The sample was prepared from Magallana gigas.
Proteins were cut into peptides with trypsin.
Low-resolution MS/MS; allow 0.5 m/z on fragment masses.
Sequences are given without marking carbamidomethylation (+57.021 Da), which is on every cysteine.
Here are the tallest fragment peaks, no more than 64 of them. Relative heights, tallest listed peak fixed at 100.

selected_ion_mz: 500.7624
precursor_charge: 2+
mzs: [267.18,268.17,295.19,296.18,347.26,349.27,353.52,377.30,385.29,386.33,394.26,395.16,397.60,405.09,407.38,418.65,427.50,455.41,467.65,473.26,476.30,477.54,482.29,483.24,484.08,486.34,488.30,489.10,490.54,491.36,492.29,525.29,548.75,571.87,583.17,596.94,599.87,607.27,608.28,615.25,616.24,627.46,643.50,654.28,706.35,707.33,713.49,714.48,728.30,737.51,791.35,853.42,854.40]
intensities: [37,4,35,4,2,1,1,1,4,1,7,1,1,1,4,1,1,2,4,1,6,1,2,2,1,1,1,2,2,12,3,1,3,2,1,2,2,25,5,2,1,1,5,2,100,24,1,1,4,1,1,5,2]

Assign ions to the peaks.
- y4, 476.30
- y5 +M, 607.27
- y6 +V, 706.35
- y7 +F, 853.42
- b2 +FF, 295.19
- b3 +V, 394.26
- a2, 267.18
- precursor-H2O²⁺, 491.36
- b3 isotope, 395.16
- y5 isotope, 608.28
- y6 isotope, 707.33

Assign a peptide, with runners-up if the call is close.
FFVMESLK (very high, 99%)

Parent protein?
Citrate transport protein (A0A8W8JUG6), residues 207 to 214 (other genes whose proteins hold it: 2).

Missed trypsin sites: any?
Zero.